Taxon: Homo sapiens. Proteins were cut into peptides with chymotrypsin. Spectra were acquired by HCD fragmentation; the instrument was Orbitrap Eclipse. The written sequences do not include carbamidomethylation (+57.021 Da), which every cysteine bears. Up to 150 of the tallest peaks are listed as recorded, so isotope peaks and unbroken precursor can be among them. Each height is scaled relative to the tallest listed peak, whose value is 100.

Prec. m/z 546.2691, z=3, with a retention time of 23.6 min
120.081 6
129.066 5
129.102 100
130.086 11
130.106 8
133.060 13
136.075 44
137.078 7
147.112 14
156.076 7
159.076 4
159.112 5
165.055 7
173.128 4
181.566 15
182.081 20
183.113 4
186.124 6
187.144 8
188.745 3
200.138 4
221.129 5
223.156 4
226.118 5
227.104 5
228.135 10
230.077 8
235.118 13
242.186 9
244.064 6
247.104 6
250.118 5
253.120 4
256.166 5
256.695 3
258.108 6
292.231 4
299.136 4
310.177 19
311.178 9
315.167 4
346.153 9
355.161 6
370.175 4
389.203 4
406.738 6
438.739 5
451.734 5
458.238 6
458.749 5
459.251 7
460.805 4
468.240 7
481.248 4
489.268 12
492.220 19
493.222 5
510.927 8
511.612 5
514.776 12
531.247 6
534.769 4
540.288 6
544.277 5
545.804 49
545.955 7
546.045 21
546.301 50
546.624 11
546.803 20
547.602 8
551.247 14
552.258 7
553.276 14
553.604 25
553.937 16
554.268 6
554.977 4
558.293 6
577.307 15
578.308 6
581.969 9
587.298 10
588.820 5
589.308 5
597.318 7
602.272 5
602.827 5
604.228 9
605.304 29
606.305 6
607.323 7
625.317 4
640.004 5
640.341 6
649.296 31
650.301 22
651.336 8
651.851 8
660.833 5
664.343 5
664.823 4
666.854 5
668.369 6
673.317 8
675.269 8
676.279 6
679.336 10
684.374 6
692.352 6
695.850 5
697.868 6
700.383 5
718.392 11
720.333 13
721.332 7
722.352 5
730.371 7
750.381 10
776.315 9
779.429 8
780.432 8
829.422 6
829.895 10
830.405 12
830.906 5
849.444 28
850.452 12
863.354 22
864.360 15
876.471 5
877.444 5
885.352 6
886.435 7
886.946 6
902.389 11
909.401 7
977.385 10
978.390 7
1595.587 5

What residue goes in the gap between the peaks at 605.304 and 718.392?
The observed gap, 113.088, agrees with the residue mass of leucine or isoleucine (L/I), 113.084.

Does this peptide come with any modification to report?
No, nothing to report.

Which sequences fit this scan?
HPEQLITGKEDAANN, very strong, 99%

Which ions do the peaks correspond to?
y1 = 133.060; y2-NH3 = 230.077; b2 = 235.118; y2 = 247.104; b3-H2O = 346.153; b8++ = 438.739; b4 = 492.220; b4 iso1 = 493.222; b10-H2O++ = 558.293; a5 = 577.307; a5 iso1 = 578.308; b5-H2O = 587.298; b5 = 605.304; b5 iso1 = 606.305; b12-H2O++ = 651.336; b13++ = 695.850; b6-H2O = 700.383; b6 = 718.392; y14++ = 750.381; b8 = 876.471; y9-NH3 = 902.389

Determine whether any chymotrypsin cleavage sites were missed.
Missed after L5; count 1.

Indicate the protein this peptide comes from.
Tubulin alpha-1A chain (TUBA1A, Q71U36), residues 88 to 102; it is shared, with other genes numbering 6.